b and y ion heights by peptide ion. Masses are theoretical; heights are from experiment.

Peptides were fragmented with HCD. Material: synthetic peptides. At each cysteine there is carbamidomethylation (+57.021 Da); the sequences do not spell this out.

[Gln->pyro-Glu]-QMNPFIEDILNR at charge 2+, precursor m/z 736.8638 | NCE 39
* 175.119  3899 = y1
* 243.080  1100 = b2
* 289.162  2000 = y2
* 357.123  10000 = b3
* 402.246  2300 = y3
* 454.175  2800 = b4
* 515.330  7500 = y4
* 630.357  3899 = y5
* 759.400  9800 = y6
* 872.484  8301 = y7
* 1019.552  3999 = y8
* 1116.605  2800 = y9

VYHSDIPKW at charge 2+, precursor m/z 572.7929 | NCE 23
* 205.097  2400 = y1
* 263.139  800 = b2
* 333.192  700 = y2
* 400.198  2100 = b3
* 406.701  300 = b7++
* 430.245  3601 = y3
* 441.727  10000 = y7++
* 470.748  1801 = b8++
* 487.230  300 = b4
* 523.259  2500 = y8++
* 543.329  900 = y4
* 602.257  1899 = b5
* 658.356  600 = y5
* 715.341  6802 = b6
* 745.388  2800 = y6
* 882.447  2700 = y7
* 940.489  1600 = b8

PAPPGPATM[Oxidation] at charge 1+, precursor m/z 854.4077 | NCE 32
* 166.053  800 = y1
* 169.097  700 = b2
* 266.150  300 = b3
* 267.101  300 = y2
* 338.138  500 = y3
* 363.203  200 = b4
* 420.224  500 = b5
* 435.191  700 = y4
* 492.212  500 = y5
* 588.314  200 = b7
* 589.265  1700 = y6
* 686.318  10000 = y7
* 757.355  200 = y8

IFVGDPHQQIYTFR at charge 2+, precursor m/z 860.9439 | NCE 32
* 175.119  900 = y1
* 261.160  5000 = b2
* 322.187  600 = y2
* 360.228  300 = b3
* 417.250  100 = b4
* 423.235  1000 = y3
* 478.253  100 = y7++
* 532.277  600 = b5
* 546.783  3701 = y8++
* 586.298  2500 = y4
* 595.309  10000 = y9++
* 652.823  200 = y10++
* 681.333  900 = y11++
* 699.382  1200 = y5
* 730.868  2000 = y12++
* 766.388  400 = b7
* 804.402  1000 = y13++
* 827.441  2700 = y6
* 894.447  300 = b8
* 955.500  4500 = y7
* 1022.505  500 = b9
* 1092.558  1300 = y8
* 1135.589  200 = b10
* 1189.611  8398 = y9
* 1304.638  500 = y10
* 1361.660  2500 = y11
* 1460.728  1100 = y12
* 1607.797  100 = y13